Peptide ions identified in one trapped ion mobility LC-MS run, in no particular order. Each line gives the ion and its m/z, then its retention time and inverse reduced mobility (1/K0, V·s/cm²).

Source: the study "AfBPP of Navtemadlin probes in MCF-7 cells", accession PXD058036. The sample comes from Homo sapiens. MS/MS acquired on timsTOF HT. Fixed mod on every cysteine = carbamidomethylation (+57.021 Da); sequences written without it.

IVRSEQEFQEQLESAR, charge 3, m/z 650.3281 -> 1/K0 0.856, RT 9.4 min
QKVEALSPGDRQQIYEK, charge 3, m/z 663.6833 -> 1/K0 0.907, RT 6.6 min
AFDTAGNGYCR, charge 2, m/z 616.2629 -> 1/K0 0.864, RT 5.6 min
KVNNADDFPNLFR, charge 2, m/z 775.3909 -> 1/K0 0.975, RT 11.9 min
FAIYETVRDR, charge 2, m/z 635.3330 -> 1/K0 0.967, RT 8.6 min
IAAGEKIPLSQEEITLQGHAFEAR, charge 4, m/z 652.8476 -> 1/K0 0.915, RT 13.7 min
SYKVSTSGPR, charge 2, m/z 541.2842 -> 1/K0 0.859, RT 3.7 min
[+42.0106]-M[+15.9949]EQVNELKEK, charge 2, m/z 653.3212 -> 1/K0 0.955, RT 6.3 min
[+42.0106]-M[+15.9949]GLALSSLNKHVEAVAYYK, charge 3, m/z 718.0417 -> 1/K0 0.910, RT 5.7 min
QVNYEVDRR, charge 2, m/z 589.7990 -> 1/K0 0.871, RT 4.2 min
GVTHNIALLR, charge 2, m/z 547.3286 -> 1/K0 0.929, RT 8.5 min
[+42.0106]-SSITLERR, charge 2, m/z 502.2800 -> 1/K0 0.872, RT 5.2 min
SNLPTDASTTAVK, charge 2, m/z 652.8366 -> 1/K0 0.912, RT 6.3 min
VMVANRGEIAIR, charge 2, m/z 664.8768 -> 1/K0 1.046, RT 7.7 min
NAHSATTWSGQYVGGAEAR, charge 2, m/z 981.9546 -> 1/K0 1.118, RT 7.4 min
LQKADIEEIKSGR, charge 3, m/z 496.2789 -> 1/K0 0.863, RT 5.9 min
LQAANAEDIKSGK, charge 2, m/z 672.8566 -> 1/K0 0.990, RT 4.5 min